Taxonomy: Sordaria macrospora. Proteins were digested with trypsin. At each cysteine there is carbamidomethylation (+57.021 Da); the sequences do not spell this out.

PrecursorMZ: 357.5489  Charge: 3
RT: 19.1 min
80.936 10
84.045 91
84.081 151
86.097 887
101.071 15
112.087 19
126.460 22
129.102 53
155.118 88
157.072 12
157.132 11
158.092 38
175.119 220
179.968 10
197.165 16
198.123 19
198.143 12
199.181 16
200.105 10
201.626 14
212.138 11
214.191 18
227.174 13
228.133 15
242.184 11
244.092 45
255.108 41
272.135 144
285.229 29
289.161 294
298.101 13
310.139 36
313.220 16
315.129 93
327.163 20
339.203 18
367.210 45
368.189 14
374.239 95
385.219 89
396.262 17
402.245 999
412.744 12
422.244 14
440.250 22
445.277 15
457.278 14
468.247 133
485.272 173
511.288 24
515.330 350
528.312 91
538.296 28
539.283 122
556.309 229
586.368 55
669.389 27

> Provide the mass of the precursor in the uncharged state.
1069.625 Da; that is (m/z − 1.00728) times 3.

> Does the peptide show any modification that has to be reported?
None.

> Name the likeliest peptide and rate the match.
KIDQALLNR
Reliability: very strong

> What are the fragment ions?
84.045 → Imm-Q-NH3
84.081 → Imm-K-NH3
86.097 → Imm-L/I
101.071 → Imm-Q
112.087 → Imm-R-NH3
158.092 → y1-NH3
175.119 → y1
199.181 → internal LL-CO
200.105 → internal QA
201.626 → y3²⁺
214.191 → a2
227.174 → internal LL
228.133 → internal LN
242.184 → b2
244.092 → internal DQ
272.135 → y2-NH3
289.161 → y2
315.129 → internal DQA
339.203 → b3-H2O
385.219 → y3-NH3
402.245 → y3
440.250 → b8-NH3²⁺
457.278 → a4
468.247 → b4-NH3
485.272 → b4
515.330 → y4
528.312 → a5
538.296 → b5-H2O
539.283 → b5-NH3
556.309 → b5
586.368 → y5
669.389 → b6

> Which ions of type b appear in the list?
b2, b4, b5 and b6.

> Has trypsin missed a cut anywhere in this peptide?
1, located after K1.

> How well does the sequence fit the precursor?
theoretical_mz=357.5487; error=+0.4 ppm.